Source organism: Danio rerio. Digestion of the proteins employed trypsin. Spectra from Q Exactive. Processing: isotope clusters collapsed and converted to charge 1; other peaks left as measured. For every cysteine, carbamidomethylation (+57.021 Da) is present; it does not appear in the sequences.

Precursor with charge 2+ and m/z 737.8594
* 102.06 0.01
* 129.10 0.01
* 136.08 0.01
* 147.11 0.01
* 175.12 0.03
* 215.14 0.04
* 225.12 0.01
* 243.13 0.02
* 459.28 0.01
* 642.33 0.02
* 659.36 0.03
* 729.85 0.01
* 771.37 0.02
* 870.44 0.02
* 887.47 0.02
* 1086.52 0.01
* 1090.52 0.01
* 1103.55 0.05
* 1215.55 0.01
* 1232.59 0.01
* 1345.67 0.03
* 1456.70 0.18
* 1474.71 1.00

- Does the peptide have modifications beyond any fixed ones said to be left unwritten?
  No, there is none to report.

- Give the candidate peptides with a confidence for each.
  ELESEVEAEQRR
How sure: 0.95
Other candidates: ELESEIDAEQRR (0.05)

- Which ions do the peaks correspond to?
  {"y1": 175.12, "y3": 459.28, "y5": 659.36, "y7": 887.47, "y9": 1103.55, "y10": 1232.59, "y11": 1345.67, "b2": 243.13, "y5-NH3": 642.33, "y6-NH3": 771.37, "y7-NH3": 870.44, "y9-NH3": 1086.52, "b2-H2O": 225.12, "a1": 102.06, "a2": 215.14, "precursor": 1474.71}

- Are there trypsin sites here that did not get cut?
  Total missed: 1 (after R11).